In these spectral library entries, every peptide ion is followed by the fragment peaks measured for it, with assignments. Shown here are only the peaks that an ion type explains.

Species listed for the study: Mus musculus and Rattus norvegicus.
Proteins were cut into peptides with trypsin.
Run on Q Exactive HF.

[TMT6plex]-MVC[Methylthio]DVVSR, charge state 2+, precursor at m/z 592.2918
230.169, Intensität 100 <tag ion>
724.300, Intensität 46 <b4>
175.118, Intensität 44 <y1>
823.371, Intensität 24 <b5>
361.208, Intensität 22 <b1>
158.092, Intensität 20 <y1-NH3>
245.123, Intensität 13 <y2-NH3>
583.289, Intensität 13 <prec-H2O^2>
333.214, Intensität 10 <a1>
922.434, Intensität 10 <b6>
112.086, Intensität 10 <imm R-NH3>
364.097, Intensität 9 <internal VC[Methylthio]D>
432.281, Intensität 4 <a2>
262.150, Intensität 3 <y2>
609.272, Intensität 3 <b3>
Estimated confidence: confident

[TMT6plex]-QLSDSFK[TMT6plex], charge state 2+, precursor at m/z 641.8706
230.169, Intensität 100 <tag ion>
358.227, Intensität 32 <b1>
376.273, Intensität 28 <y1>
610.372, Intensität 24 <y3>
330.231, Intensität 23 <a1>
673.367, Intensität 23 <b4>
925.511, Intensität 12 <y6>
471.309, Intensität 9 <b2>
812.429, Intensität 8 <y5>
633.359, Intensität 8 <prec-NH3^2>
760.397, Intensität 4 <b5>
725.396, Intensität 3 <y4>
120.080, Intensität 3 <imm F>
907.464, Intensität 3 <b6>
558.344, Intensität 3 <b3>
Estimated confidence: confident

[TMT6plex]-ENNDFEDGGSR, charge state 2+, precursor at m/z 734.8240
376.191, Intensität 100 <y4>
230.169, Intensität 99 <tag ion>
702.320, Intensität 65 <b4>
120.080, Intensität 48 <imm F>
1093.456, Intensität 47 <b7>
767.328, Intensität 45 <y7>
726.311, Intensität 34 <prec-NH3^2>
158.091, Intensität 33 <y1-NH3>
175.118, Intensität 29 <y1>
359.209, Intensität 12 <b1>
245.122, Intensität 11 <y2-NH3>
331.216, Intensität 10 <a1>
302.144, Intensität 10 <y3-NH3>
849.389, Intensität 9 <b5>
725.819, Intensität 9 <prec-H2O^2>
359.165, Intensität 9 <y4-NH3>
491.217, Intensität 7 <y5>
112.086, Intensität 6 <imm R-NH3>
202.081, Intensität 6 <internal GGS>
Estimated confidence: confident

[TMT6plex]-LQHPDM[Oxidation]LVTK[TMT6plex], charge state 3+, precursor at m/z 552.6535
230.169, Intensität 100 <tag ion>
477.320, Intensität 60 <y2>
471.310, Intensität 49 <b2>
608.368, Intensität 38 <b3>
343.252, Intensität 33 <b1>
576.387, Intensität 28 <y3>
110.071, Intensität 27 <imm H>
410.727, Intensität 26 <b5^2>
376.273, Intensität 26 <y1>
213.086, Intensität 18 <internal PD>
484.245, Intensität 17 <b6^2>
689.474, Intensität 16 <y4>
580.374, Intensität 16 <a3>
531.321, Intensität 14 <prec-CH4SO^3>
315.257, Intensität 14 <a1>
772.510, Intensität 11 <y5-CH4SO>
360.120, Intensität 10 <internal PDM[Oxidation]>
524.795, Intensität 9 <y7^2>
185.091, Intensität 8 <internal PD-CO>
443.316, Intensität 5 <a2>
173.127, Intensität 5 <internal VT-CO>
201.122, Intensität 4 <internal VT>
492.797, Intensität 4 <y7-CH4SO^2>
836.507, Intensität 4 <y5>
540.785, Intensität 4 <b7^2>
887.529, Intensität 4 <y6-CH4SO>
590.319, Intensität 3 <b8^2>
304.688, Intensität 3 <b3^2>
473.204, Intensität 2 <internal PDM[Oxidation]L>
459.308, Intensität 2 <y2-H2O>
Estimated confidence: confident

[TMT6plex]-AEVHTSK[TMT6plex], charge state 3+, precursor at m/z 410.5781
110.071, Intensität 100 <imm H>
430.247, Intensität 72 <b2>
230.169, Intensität 61 <tag ion>
529.314, Intensität 44 <b3>
404.574, Intensität 40 <prec-H2O^3>
463.305, Intensität 34 <y2>
564.352, Intensität 31 <y3>
402.249, Intensität 27 <a2>
301.205, Intensität 25 <b1>
376.272, Intensität 21 <y1>
501.321, Intensität 20 <a3>
273.210, Intensität 13 <a1>
342.203, Intensität 7 <y4-H2O^2>
384.213, Intensität 6 <b5^2>
333.690, Intensität 5 <b4^2>
546.340, Intensität 3 <y3-H2O>
237.133, Intensität 3 <internal VH>
427.730, Intensität 2 <b6^2>
Estimated confidence: confident

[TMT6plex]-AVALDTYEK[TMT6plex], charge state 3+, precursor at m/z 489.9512
136.075, Intensität 100 <imm Y>
505.315, Intensität 86 <y2>
376.273, Intensität 70 <y1>
471.310, Intensität 68 <b3>
230.169, Intensität 66 <tag ion>
699.420, Intensität 58 <b5>
400.273, Intensität 51 <b2>
301.205, Intensität 49 <b1>
584.393, Intensität 24 <b4>
668.377, Intensität 22 <y3>
782.455, Intensität 18 <b6-H2O>
273.211, Intensität 16 <a1>
487.305, Intensität 16 <y2-H2O>
800.467, Intensität 15 <b6>
372.278, Intensität 14 <a2>
237.122, Intensität 10 <internal TY-CO>
265.117, Intensität 8 <internal TY>
443.315, Intensität 6 <a3>
229.117, Intensität 4 <internal LD>
244.156, Intensität 4 <y2-H2O^2>
556.400, Intensität 2 <a4>
866.440, Intensität 2 <y5-H2O>
143.117, Intensität 2 <internal VA-CO>
769.427, Intensität 2 <y4>
884.453, Intensität 2 <y5>
171.112, Intensität 2 <internal VA>
359.246, Intensität 2 <y1-NH3>
Estimated confidence: confident